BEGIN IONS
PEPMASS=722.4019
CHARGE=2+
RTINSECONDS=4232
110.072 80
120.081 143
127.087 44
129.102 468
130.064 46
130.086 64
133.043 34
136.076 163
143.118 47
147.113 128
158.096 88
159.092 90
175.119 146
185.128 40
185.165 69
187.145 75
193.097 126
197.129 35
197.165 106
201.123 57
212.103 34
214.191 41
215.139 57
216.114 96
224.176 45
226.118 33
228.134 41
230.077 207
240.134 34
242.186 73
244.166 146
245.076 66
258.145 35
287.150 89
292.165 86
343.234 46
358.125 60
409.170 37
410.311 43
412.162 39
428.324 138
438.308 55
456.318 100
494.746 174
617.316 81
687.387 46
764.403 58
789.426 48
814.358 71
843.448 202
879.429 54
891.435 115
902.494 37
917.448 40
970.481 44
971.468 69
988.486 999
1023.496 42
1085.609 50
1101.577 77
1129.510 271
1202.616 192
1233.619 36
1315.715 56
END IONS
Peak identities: [(136.076, "immonium Y"), (175.119, "y1"), (214.191, "a2"), (224.176, "b2-H2O"), (242.186, "b2"), (343.234, "b3"), (428.324, "a4"), (438.308, "b4-H2O"), (456.318, "b4"), (494.746, "y9²⁺"), (891.435, "y8"), (970.481, "y9-H2O"), (971.468, "y9-NH3"), (988.486, "y9"), (1101.577, "y10"), (1202.616, "y11"), (1315.715, "y12")]
Proposed peptide: KLTIPPNLGYGDR
Chance of being right: 99%
Modifications: none; Theoretical neutral mass: 1442.7882 Da; Matched intensity: 39%; Cleavages seen: 6 of 12; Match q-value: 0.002; Source protein: peptidylprolyl isomerase (GEV33_013097, A0A8J6L2Y3); Protein positions: 354-366

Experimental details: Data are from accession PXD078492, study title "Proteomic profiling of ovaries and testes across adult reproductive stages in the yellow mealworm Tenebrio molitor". The sample was taken from Tenebrio molitor. Sample details: material: ovary; time: 1 days post-eclosion. The proteins were cleaved with trypsin. The instrument in this experiment was Q Exactive HF; ions were fragmented by HCD.